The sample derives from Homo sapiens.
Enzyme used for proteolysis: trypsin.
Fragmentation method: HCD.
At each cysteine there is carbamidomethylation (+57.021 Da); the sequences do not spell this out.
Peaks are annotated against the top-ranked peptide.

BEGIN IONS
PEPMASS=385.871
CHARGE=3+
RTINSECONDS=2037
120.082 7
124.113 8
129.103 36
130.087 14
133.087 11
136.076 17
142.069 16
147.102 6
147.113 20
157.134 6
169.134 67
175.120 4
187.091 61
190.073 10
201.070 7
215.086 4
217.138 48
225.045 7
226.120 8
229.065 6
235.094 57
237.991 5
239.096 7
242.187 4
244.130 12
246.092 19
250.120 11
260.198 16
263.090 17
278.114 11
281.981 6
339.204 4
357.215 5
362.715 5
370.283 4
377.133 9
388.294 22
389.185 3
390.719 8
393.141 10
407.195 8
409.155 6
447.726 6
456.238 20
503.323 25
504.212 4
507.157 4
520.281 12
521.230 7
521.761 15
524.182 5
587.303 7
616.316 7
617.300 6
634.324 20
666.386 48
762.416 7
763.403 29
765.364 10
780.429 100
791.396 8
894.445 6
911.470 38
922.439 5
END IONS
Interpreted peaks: 780.43 y6; 235.09 internal-MM-CO; 217.14 a2; 666.39 y5; 911.47 y7; 129.10 y1-H2O; 763.40 y6-NH3; 503.32 y4; 388.29 y3; 456.24 y7++; 147.11 y1; 246.09 internal-MN; 136.08 Imm-Y; 263.09 internal-MM; 260.20 y2; 521.76 y8++; 130.09 y1-NH3; 520.28 internal-YDKL; 244.13 internal-DK; 250.12 internal-NY-CO; 278.11 internal-NY; 393.14 internal-NYD; 377.13 internal-MMN; 390.72 y6++; 407.20 internal-YDK; 762.42 y6-H2O; 447.73 y7-NH3++; 894.45 y7-NH3; 409.16 internal-MNY; 357.22 internal-DKL; 524.18 internal-MNYD; 242.19 y2-H2O; 370.28 y3-H2O
Call: IMMNYDKLK 99%
Modifications: none | Formula: C51H86N12O14S2 | Monoisotopic mass: 1154.5828 Da | Intensity explained: 67% | Bond coverage: 8 of 8 | Observed mass: 1154.591 Da | Order not shown by the fragments: none